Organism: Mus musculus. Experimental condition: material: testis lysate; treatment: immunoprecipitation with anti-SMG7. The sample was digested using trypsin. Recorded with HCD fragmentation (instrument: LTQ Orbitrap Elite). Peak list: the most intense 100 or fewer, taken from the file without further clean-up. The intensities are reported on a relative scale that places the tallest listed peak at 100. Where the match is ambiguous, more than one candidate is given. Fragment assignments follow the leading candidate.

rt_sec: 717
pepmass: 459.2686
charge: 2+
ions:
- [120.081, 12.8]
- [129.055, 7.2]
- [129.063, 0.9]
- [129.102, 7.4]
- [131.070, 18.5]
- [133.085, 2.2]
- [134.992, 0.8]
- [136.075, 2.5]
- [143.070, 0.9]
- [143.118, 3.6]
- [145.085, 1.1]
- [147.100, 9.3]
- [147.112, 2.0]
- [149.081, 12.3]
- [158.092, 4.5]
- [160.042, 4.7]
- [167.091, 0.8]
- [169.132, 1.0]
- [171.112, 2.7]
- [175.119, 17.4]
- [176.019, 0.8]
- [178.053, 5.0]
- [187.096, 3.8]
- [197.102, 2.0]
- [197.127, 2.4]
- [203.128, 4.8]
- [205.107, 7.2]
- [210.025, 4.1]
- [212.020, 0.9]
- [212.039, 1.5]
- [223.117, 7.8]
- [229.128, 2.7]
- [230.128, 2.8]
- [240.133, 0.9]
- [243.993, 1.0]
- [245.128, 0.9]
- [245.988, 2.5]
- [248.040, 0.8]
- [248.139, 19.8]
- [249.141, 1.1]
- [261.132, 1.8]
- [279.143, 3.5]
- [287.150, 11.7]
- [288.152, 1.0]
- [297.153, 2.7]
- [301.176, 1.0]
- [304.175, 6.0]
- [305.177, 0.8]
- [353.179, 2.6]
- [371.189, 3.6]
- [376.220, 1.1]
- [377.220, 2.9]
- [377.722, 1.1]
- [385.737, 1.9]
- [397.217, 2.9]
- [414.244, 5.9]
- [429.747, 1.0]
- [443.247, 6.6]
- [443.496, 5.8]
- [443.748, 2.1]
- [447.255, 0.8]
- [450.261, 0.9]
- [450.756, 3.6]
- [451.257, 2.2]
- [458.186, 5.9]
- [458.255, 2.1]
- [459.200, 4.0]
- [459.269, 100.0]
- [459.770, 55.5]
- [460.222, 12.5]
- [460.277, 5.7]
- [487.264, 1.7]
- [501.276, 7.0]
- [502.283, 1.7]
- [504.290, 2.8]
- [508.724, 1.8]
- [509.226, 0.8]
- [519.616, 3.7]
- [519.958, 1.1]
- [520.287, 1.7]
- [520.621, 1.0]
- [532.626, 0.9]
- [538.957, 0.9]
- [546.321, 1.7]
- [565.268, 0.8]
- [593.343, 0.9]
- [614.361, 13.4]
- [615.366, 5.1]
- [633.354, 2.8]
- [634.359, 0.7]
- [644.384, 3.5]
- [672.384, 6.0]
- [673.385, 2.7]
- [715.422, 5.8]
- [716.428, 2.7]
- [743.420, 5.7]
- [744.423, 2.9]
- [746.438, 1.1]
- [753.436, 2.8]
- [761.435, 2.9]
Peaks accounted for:
- 175.119: y1
- 414.244: y4
- 501.276: y5
- 614.361: y6
- 385.737: y7(2+)
- 304.175: b2
- 504.290: b4
- 301.176: b5(2+)
- 672.384: b6
- 743.420: b7
- 158.092: y1-17
- 229.128: y2-17
- 397.217: y4-17
- 753.436: y7-17
- 377.220: y7-17(2+)
- 287.150: b2-17
- 487.264: b4-17
- 644.384: a6
- 715.422: a7
- 450.261: parent-18(2+)
- 450.756: parent-17(2+)
- 459.269: parent(2+)
- 240.133: int(PAA)
- 120.081: imm. F
- 288.152: b2-17 M+1
- 305.177: b2 M+1
- 377.722: y7-17(2+) M+1
- 451.257: parent-17(2+) M+1
- 459.770: parent(2+) M+1
- 502.283: y5 M+1
- 615.366: y6 M+1
- 673.385: b6 M+1
- 716.428: a7 M+1
- 744.423: b7 M+1
Matches:
#1 FRLSPAAR [99%]
Molecular formula: C41H68N14O10; Calculated mass: 916.5243 Da; Share of listed intensity explained: 56%; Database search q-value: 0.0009; Protein match: Pyruvate dehydrogenase protein X component, mitochondrial (Pdhx, Q8BKZ9); Species: Mus musculus; Measured neutral mass: 916.523 Da